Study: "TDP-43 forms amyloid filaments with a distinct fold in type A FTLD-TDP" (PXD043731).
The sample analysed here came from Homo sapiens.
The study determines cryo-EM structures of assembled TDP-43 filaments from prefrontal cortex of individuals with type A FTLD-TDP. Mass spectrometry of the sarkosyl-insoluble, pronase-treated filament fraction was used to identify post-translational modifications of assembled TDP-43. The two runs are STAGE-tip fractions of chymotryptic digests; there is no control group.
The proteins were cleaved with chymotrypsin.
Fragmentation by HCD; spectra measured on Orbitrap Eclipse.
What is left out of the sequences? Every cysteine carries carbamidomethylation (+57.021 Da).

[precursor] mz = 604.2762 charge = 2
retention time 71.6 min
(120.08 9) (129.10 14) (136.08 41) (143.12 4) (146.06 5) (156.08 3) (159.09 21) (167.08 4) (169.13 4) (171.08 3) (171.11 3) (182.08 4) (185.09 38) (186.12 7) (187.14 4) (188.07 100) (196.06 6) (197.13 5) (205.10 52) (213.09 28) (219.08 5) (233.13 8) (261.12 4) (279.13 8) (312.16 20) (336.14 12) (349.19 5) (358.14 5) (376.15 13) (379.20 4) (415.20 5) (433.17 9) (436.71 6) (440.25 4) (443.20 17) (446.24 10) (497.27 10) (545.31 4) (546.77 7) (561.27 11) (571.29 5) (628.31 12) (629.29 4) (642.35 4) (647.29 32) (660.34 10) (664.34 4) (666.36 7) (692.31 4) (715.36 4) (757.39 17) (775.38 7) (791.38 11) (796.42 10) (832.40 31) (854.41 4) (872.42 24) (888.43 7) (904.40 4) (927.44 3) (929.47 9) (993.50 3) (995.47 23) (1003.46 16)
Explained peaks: 205.10 -> y1+, 336.14 -> y2+, 647.29 -> y5+, 775.38 -> y6+, 832.40 -> y7+, 995.47 -> y8+, 546.77 -> y9++, 213.09 -> b2+, 376.15 -> b3+, 433.17 -> b4+, 561.27 -> b5+, 757.39 -> b7+, 379.20 -> b7++, 872.42 -> b8+, 436.71 -> b8++, 1003.46 -> b9+, 358.14 -> b3-H2O+, 854.41 -> b8-H2O+, 185.09 -> a2+, 169.13 -> internal PV-CO, 186.12 -> internal GK, 197.13 -> internal PV, 233.13 -> internal PY-CO, 261.12 -> internal PY, 312.16 -> internal PVD, 349.19 -> internal YGK, 440.25 -> internal KPVD, 443.20 -> internal PVDM, 446.24 -> internal PYGK, 136.08 -> imm(Y), 159.09 -> imm(W)
Candidates, best first:
1. DPYGKPVDMW | high
Modifications: none
Formula: C56H78N12O16S
Monoisotopic mass: 1206.5379 Da
Precursor mass error: -0.1 ppm
Intensity explained: 63%
Protein's organism: Homo sapiens
Specificity: one end was not made by the enzyme
Order taken from the database: P6-V7